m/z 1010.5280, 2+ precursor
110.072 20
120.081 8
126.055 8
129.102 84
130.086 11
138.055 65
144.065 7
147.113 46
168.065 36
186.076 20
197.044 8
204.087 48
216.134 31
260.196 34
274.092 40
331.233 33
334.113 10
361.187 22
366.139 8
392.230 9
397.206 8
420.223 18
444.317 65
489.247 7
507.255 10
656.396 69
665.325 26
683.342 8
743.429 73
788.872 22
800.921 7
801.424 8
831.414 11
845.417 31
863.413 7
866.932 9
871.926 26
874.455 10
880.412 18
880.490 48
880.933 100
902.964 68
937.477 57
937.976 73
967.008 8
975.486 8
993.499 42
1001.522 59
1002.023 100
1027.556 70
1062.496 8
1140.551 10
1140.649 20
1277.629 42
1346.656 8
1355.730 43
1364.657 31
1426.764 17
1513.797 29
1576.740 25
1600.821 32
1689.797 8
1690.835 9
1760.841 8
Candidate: SKGFSSASQIFHSPDLAIK
Assignment confidence: 99%
Modifications: none
Elemental formula: C91H142N24O28
Theoretical neutral mass: 2019.0425 Da
Explained intensity: 82%
Bonds covered: 16 of 18
Observed mass: 2019.041 Da
Ions assigned: prec-17^2 1002.02, b17^2 880.93, y1-18 129.10, y7 743.43, b18^2+i 937.98, y9 1027.56, y6 656.40, y17^2 902.96, y4 444.32, prec-18^2 1001.52, b18^2 937.48, y8 880.49, y1 147.11, y12 1355.73, b10 993.50, b12 1277.63, y2 260.20, y3 331.23, y15 1600.82, b13 1364.66, b2 216.13, b16^2 845.42, y14 1513.80, b7 665.33, b17-18^2 871.93, b15 1576.74, b15^2 788.87, Imm-H 110.07, y10 1140.65, b4 420.22, b9 880.41, y13 1426.76, y1-17 130.09, b5 507.26, y16^2 874.46, a4 392.23, b13-18 1346.66, Imm-F 120.08, b10-18 975.49, y15^2+i 801.42, internal-PDLA 397.21, b17 1760.84, y18^2 967.01, y15^2 800.92, b5-18 489.25

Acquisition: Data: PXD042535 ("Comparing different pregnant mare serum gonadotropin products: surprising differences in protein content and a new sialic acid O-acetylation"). The sample originates from Equus caballus. Recorded for this sample: material: pregnant mare serum gonadotropin product; product: company D. Digested with trypsin. Mass spectrometer: Q Exactive.